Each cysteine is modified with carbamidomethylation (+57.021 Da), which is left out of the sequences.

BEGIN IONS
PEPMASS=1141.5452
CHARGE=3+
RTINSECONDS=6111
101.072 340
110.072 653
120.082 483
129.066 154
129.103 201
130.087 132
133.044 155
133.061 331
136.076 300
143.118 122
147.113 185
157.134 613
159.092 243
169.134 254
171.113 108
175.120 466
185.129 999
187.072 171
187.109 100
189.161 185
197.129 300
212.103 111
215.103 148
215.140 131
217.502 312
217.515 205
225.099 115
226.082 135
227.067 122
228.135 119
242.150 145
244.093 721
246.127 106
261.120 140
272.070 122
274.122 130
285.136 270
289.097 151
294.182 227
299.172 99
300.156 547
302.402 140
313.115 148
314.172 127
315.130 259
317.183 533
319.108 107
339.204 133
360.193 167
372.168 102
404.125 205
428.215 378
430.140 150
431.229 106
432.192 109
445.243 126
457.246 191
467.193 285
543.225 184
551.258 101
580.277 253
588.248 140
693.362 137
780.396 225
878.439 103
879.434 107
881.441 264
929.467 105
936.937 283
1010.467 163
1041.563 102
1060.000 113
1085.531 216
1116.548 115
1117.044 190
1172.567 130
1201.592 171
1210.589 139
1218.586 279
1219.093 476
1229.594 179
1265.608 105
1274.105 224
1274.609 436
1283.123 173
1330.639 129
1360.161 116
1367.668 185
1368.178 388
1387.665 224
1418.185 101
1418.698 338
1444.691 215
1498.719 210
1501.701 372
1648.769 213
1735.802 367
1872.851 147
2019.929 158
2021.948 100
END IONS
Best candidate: LADQCTGLQGFLVFHSFGGGTGSGFTSLLM[Dioxidation]ER
Reliability: strong, 85%
Other candidates: -
Modified residues: dioxidation on M30
Chemical formula: C150H228N40O48S2
Calculated mass: 3421.6071 Da
Share of listed intensity explained: 63%
Backbone bonds with an ion: 25 of 31
Precursor neutral mass: 3421.614 Da
Residues whose order the peaks leave open: L1-A2, G7-Q9, G10-F11, G24-F25, M30-E31
Ion assignments: 101.072 [Q immonium], 110.072 [H immonium], 120.082 [F immonium], 133.044 [C(cam) immonium], 143.118 [internal GL-CO], 157.134 [a2], 171.113 [internal GL], 175.120 [y1], 185.129 [b2], 187.072 [internal AD], 225.099 [y3-H2O++], 242.150 [internal LQ], 244.093 [internal DQ], 285.136 [internal FH], 289.097 [internal QC], 299.172 [internal GLQ], 300.156 [b3], 315.130 [internal ADQ], 319.108 [internal CTG], 372.168 [internal FHS], 404.125 [internal DQC], 428.215 [b4], 432.192 [internal CTGL], 467.193 [y3], 580.277 [y4], 588.248 [b5], 693.362 [y5], 780.396 [y6], 881.441 [y7], 936.937 [y18++], 1010.467 [y19++], 1060.000 [y20++], 1085.531 [y9], 1116.548 [y21++], 1117.044 [b22-H2O++], 1172.567 [y10], 1218.586 [y23++], 1219.093 [y23++ isotope], 1229.594 [y11], 1274.105 [y24-NH3++], 1274.609 [y24-NH3++ isotope], 1330.639 [y12], 1367.668 [y26++], 1368.178 [y26++ isotope], 1387.665 [y13], 1418.185 [y27++], 1444.691 [y14], 1501.701 [y15], 1648.769 [y16], 1735.802 [y17], 1872.851 [y18], 2019.929 [y19]

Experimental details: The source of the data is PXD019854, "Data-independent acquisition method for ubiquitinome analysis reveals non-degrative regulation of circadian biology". Species: Homo sapiens. Sample details: strain: U2OS; material: cells; treatment: MG132 (proteasome inhibitor); dose: 10 µM; time: 4 h; medium: DMEM with 10% fetal bovine serum; extract: diGly (K-ε-GG) antibody enrichment; fraction: pool P2. Protein cleavage by trypsin. Precursors were fragmented using HCD; instrument: Q Exactive.